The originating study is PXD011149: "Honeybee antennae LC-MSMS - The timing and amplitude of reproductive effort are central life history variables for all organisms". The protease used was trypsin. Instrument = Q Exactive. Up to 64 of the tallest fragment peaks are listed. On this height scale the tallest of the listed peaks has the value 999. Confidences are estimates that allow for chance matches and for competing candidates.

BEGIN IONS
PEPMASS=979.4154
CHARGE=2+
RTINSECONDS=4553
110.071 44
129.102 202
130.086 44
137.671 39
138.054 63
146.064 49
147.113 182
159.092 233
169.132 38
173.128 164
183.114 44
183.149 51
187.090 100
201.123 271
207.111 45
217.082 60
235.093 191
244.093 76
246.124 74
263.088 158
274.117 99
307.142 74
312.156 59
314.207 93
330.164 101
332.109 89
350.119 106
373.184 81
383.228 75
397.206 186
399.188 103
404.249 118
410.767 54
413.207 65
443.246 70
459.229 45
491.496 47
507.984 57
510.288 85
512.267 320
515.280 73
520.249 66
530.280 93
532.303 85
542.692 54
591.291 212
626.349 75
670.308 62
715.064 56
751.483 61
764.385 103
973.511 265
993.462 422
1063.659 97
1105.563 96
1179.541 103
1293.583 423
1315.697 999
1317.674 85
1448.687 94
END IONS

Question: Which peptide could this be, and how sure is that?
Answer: MMSWENWNDTMQSAVK - high

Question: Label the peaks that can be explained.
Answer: y1-H2O 129.102, y1-NH3 130.086, y1 147.113, imm. W 159.092, a2 235.093, b2 263.088, b3-H2O 332.109, b3 350.119, y4 404.249, y5-NH3 515.280, y5 532.303, y9 993.462, y10 1179.541, y11 1293.583
Further peaks fit a co-eluting peptide: TVISELPLGSSALVANVC(+57.02)K/2 at m/z 979.53, with b2 201.123, y2 307.142, b3 314.207, y4 520.249, b5 530.280, y5 591.291, y11 1105.563, y13 1315.697